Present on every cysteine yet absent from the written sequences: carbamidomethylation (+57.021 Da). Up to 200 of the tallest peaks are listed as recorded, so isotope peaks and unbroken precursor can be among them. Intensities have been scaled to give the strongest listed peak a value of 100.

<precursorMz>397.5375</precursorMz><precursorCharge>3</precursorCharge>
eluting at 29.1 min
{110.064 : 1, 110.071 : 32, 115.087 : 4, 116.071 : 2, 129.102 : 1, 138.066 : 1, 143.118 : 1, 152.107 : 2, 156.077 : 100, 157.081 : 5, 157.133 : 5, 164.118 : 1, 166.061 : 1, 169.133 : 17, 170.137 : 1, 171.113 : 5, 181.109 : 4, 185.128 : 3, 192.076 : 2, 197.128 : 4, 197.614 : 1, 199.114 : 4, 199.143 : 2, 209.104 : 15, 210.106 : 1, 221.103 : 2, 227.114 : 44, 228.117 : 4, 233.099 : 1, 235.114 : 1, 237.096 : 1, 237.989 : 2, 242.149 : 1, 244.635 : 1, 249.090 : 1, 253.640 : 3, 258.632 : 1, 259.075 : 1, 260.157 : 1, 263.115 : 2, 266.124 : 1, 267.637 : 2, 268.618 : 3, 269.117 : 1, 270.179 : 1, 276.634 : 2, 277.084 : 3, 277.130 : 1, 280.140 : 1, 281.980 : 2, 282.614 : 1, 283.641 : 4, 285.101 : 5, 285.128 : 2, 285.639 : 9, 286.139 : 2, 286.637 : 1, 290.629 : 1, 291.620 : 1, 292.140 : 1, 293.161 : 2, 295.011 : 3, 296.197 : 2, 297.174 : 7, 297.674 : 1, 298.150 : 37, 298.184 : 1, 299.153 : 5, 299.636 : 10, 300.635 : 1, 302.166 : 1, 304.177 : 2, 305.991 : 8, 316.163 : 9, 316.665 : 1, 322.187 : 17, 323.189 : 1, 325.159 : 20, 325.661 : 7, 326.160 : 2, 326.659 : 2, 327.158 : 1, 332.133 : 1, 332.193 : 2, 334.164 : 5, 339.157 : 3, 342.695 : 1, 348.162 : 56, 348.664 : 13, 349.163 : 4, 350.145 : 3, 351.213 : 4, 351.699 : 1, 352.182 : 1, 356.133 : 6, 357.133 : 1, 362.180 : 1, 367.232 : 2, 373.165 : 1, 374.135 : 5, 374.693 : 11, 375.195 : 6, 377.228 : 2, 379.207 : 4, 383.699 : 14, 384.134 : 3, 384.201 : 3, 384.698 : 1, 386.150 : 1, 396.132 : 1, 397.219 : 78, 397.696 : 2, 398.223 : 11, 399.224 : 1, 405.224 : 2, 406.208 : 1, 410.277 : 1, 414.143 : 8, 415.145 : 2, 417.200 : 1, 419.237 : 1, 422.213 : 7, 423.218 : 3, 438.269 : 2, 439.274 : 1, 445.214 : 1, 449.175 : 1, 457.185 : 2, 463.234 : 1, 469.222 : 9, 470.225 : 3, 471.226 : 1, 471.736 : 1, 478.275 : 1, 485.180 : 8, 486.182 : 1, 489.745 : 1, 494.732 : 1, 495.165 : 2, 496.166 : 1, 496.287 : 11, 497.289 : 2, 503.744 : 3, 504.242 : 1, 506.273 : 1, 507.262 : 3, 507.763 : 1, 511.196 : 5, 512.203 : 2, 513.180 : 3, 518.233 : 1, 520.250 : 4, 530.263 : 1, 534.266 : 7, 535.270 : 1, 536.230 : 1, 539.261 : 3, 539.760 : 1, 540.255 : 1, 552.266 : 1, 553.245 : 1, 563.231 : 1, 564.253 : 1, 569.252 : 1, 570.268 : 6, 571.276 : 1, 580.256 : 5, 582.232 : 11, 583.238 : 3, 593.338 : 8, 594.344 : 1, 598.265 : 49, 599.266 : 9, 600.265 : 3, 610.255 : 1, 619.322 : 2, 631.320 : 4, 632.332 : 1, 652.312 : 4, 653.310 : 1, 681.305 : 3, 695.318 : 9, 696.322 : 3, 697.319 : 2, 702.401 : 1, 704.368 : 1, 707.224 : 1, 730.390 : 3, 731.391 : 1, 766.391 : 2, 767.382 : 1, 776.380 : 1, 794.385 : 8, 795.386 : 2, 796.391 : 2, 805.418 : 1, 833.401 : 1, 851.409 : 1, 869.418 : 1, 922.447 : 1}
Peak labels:
y1+ +H 156.08
y2+ +A 227.11
y3+ +A 298.15
y4++ +V 199.11
y5+ +V 496.29
y6+ +P 593.34
y6++ 297.17
y8+ +M(+15.99)E 869.42
y9++ +H 503.74
y10++ +A 539.26
b2+ +LA 185.13
b3+ +H 322.19
b4+ +M(+15.99) 469.22
b4++ 235.11
b5+ +E 598.27
b5++ 299.64
b6+ +P 695.32
b6++ 348.16
b7+ +V 794.39
y1-H2O+ 138.07
y2-H2O+ 209.10
y3-H2O+ 280.14
y4-H2O+ 379.21
y7-H2O+ 704.37
y8-CH4SO+ 805.42
y8-H2O+ 851.41
y9-H2O++ 494.73
y10-CH4SO++ 507.26
b3-H2O+ 304.18
b4-CH4SO+ 405.22
b5-CH4SO+ 534.27
b5-H2O+ 580.26
b5-H2O++ 290.63
b6-CH4SO+ 631.32
b6-H2O++ 339.16
b7-CH4SO+ 730.39
b7-H2O+ 776.38
a2+ 157.13
a5+ 570.27
a7+ 766.39
internal VA-CO 143.12
internal PV-CO 169.13
internal VA 171.11
internal PV 197.13
internal VV 199.14
internal VAA 242.15
internal M(+15.99)E-CO 249.09
internal M(+15.99)E-H2O 259.08
internal VVA 270.18
internal M(+15.99)E 277.08
internal HM(+15.99) 285.10
internal PVV 296.20
internal PVVA 367.23
internal M(+15.99)EP 374.14
internal HM(+15.99)E-H2O 396.13
internal HM(+15.99)E 414.14
internal PVVAA 438.27
internal AHM(+15.99)E 485.18
internal HM(+15.99)EP 511.20
Imm-H 110.07
y1+ isotope 157.08
internal PV-CO isotope 170.14
y2-H2O+ isotope 210.11
y2+ isotope 228.12
y6++ isotope 297.67
y3+ isotope 299.15
b3+ isotope 323.19
b6++ isotope 348.66
b6++ 2nd isotope 349.16
internal HM(+15.99)E isotope 415.15
internal PVVAA isotope 439.27
b4+ isotope 470.23
b4+ 2nd isotope 471.23
internal AHM(+15.99)E isotope 486.18
y5+ isotope 497.29
y9++ isotope 504.24
y10-CH4SO++ isotope 507.76
internal HM(+15.99)EP isotope 512.20
b5-CH4SO+ isotope 535.27
y10++ isotope 539.76
a5+ isotope 571.28
y6+ isotope 594.34
b5+ isotope 599.27
b5+ 2nd isotope 600.27
b6+ isotope 696.32
b6+ 2nd isotope 697.32
b7-CH4SO+ isotope 731.39
b7+ isotope 795.39
b7+ 2nd isotope 796.39
Candidate sequences: {"LAHM(+15.99)EPVVAAH": "99%"}
Formula: C52H83N15O15S; Precursor mass error: -0.6 ppm; Matched intensity: 64%; Bonds covered: 10 of 10; From protein: Haloacid dehalogenase-like hydrolase domain-containing protein 3 (HDHD3, Q9BSH5); Organism: Homo sapiens; Measured neutral mass: 1189.591 Da; Order not fixed by the main ion series: none

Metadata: Sample species: Homo sapiens. Fragmentation method: HCD.